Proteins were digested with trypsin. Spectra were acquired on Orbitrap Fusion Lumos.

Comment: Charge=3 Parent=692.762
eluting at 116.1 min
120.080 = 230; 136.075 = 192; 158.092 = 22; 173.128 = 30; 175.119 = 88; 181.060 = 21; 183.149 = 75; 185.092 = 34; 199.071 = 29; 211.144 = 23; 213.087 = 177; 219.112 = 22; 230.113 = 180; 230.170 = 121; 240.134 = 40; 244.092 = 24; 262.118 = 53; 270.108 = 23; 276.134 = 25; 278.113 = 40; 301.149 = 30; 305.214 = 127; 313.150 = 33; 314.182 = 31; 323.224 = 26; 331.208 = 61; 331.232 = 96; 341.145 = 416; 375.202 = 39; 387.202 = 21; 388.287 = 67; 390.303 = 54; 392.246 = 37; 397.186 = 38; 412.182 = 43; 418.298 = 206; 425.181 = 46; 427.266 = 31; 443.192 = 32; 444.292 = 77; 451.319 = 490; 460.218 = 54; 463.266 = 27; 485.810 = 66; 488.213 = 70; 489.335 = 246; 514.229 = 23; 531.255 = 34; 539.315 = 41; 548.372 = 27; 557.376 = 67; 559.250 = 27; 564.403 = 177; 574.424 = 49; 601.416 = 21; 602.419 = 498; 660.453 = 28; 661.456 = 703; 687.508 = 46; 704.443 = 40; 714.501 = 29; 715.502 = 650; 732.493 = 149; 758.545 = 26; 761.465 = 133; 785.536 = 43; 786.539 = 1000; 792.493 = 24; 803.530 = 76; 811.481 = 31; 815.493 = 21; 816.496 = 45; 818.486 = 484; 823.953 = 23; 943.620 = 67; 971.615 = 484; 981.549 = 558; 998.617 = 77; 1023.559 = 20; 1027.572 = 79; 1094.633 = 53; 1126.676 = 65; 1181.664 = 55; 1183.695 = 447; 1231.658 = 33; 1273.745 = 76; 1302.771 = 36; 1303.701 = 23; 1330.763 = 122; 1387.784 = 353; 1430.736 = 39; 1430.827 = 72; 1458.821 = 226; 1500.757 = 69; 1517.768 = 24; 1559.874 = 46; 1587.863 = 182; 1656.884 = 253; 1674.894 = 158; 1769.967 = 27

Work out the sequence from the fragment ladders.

Converting the precursor at m/z 692.762 (3+) to neutral mass gives 2075.264 Da.

Reading the y ions from the C-terminus, with water plus a proton (19.018) as the start:
y1 451.319: +432.301 = K(+304.21)
y2 564.403: +113.084 = L/I
y3 661.456: +97.053 = P
y4 732.493: +71.037 = A
y5 803.530: +71.037 = A
From the last y ion to the intact peptide (MH+): 1272.74 = a gap, left open

The b series is read from the N-terminus and starts from a proton (1.007):
b1 418.298: +417.291 = L/I with the terminal +304.21
b2 489.335: +71.037 = A
b3 602.419: +113.084 = L/I
b4 715.502: +113.083 = L/I
b5 786.539: +71.037 = A
b7 998.617: +212.078 = a gap (could be D + P, in either order)
b8 1126.676: +128.059 = Q
b9 1273.745: +147.069 = F

So far the sequence reads (tmtpro)-LALLA(212.078 Da)QFAAPLK(tmtpro), with masses in place of the unread parts. Read L as L or I.

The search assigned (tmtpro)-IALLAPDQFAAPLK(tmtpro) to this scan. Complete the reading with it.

- PD: calculated 212.080, observed 212.078
Its calculated mass is 2075.264 Da, and the precursor gives 2075.264.

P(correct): 99%
Ions assigned:
* 786.539 = b5
* 661.456 = y3
* 715.502 = b4
* 602.419 = b3
* 451.319 = y1
* 341.145 = int. PDQ
* 489.335 = b2
* 120.080 = imm(F)
* 418.298 = b1
* 213.087 = int. PD
* 564.403 = y2
* 732.493 = y4
* 305.214 = cleaved tag
* 331.232 = y3++
* 998.617 = b7
* 803.530 = y5
* 1273.745 = b9
* 183.149 = int. PL-CO
* 488.213 = int. PDQF
* 1126.676 = b8
* 390.303 = a1
* 574.424 = a3
* 687.508 = a4
* 412.182 = int. APDQ
* 240.134 = int. AAP
* 185.092 = int. PD-CO
* 559.250 = int. PDQFA
* 758.545 = a5
* 276.134 = int. QF
* 244.092 = int. DQ
* 211.144 = int. PL
* 219.112 = int. FA
* 387.202 = int. FAAP